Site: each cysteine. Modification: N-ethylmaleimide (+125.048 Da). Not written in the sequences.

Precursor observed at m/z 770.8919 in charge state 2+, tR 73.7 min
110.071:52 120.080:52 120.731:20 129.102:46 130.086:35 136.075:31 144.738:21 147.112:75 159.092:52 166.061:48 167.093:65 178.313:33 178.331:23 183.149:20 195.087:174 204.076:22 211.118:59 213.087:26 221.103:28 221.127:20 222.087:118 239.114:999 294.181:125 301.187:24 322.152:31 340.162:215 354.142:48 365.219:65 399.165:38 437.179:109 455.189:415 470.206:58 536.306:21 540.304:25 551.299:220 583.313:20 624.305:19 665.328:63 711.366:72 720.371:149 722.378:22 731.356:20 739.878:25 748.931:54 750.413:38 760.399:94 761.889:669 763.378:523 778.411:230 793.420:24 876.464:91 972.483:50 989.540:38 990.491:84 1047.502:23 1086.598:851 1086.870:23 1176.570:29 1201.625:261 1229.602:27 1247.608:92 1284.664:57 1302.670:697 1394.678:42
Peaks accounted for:
- H immonium, 110.071
- F immonium, 120.080
- y(1)-H2O+, 129.102
- y(1)-NH3+, 130.086
- y(1)+, 147.112
- W immonium, 159.092
- a(2)+, 211.118
- DP internal, 213.087
- b(2)-H2O+, 221.103
- b(2)+, 239.114
- y(2)+, 294.181
- b(3)-H2O+, 322.152
- b(3)+, 340.162
- HTD internal, 354.142
- y(3)+, 365.219
- PDW internal, 399.165
- b(4)-H2O+, 437.179
- b(4)+, 455.189
- PDWA internal, 470.206
- PLLPD internal, 536.306
- y(4)+, 551.299
- b(11)++, 624.305
- b(6)+, 665.328
- y(12)-H2O++, 711.366
- y(12)++, 720.371
- a(7)+, 750.413
- b(7)-H2O+, 760.399
- p-H2O++, 761.889
- y(6)+, 763.378
- b(7)+, 778.411
- y(7)+, 876.464
- b(9)-H2O+, 972.483
- y(8)+, 989.540
- b(9)+, 990.491
- y(9)+, 1086.598
- b(10)+, 1176.570
- y(10)+, 1201.625
- b(11)-H2O+, 1229.602
- b(11)+, 1247.608
- y(11)-H2O+, 1284.664
- y(11)+, 1302.670
- b(12)+, 1394.678
Sequence: THTDPLLPDWAFK
Assignment confidence: 99%
Mods: none
Elemental formula: C73H105N17O20
Mass error: -1.9 ppm
Explained intensity: 89%
Bond coverage: 11 of 12
Measured neutral mass: 1539.769 Da

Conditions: The study covers Yarrowia lipolytica and Rhodotorula toruloides. Conditions of this sample: strain: IFO0880; material: cells; method: label-free data-dependent acquisition, Orbitrap Fusion Lumos. Peptides were generated by digestion with trypsin. Fragmentation = HCD.